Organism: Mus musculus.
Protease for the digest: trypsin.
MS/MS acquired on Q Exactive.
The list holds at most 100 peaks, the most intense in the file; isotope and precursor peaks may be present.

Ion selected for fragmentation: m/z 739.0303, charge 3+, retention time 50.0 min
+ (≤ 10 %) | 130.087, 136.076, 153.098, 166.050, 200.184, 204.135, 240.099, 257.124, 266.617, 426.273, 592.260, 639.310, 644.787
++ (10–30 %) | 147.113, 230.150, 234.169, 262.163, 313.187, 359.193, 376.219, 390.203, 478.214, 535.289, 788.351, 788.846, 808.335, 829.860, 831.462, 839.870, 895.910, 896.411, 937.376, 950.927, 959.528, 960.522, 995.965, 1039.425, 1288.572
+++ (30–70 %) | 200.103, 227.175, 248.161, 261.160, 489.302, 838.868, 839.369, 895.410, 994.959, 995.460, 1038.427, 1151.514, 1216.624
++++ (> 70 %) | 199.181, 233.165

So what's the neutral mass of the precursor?
Using (m/z − 1.00728) × 3, the mass is 2214.069 Da.

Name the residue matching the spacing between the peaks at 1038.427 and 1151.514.
Gap of 113.087 observed, consistent with residue mass 113.084 for leucine or isoleucine (L/I).

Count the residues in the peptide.
Residues: 20.

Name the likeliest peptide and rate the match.
ILAQITGTEHLTESENDN[+0.9840]TK
Estimated probability: 95%
Other contenders: none

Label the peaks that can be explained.
ion	m/z
y(1)+	147.113
y(2)+	248.161
y(4)+	478.214
y(5)+	592.260
y(7)+	808.335
y(8)+	937.376
y(9)+	1038.427
y(10)+	1151.514
y(11)+	1288.572
y(11)++	644.787
y(14)++	788.351
y(15)++	838.868
y(16)++	895.410
y(18)++	994.959
b(2)+	227.175
b(4)+	426.273
y(1)-NH3+	130.087
y(2)-H2O+	230.150
y(15)-H2O++	829.860
y(17)-NH3++	950.927
a(2)+	199.181
int(AQ)	200.103
int(LAQ)	313.187
a(2)+ iso1	200.184
y(15)++ iso1	839.369
y(15)++ iso2	839.870
y(16)++ iso1	895.910
y(16)++ iso2	896.411
y(18)++ iso1	995.460
y(18)++ iso2	995.965
y(9)+ iso1	1039.425

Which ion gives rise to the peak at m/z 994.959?
m/z 994.959 is identified as y(18)++, representing the last 18 residues (AQITGTEHLTESENDNTK), charge 2+.

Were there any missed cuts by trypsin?
None.

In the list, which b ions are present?
b2 and b4.

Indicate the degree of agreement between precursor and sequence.
m/z calculated: 739.0290. Resulting error: +1.8 ppm.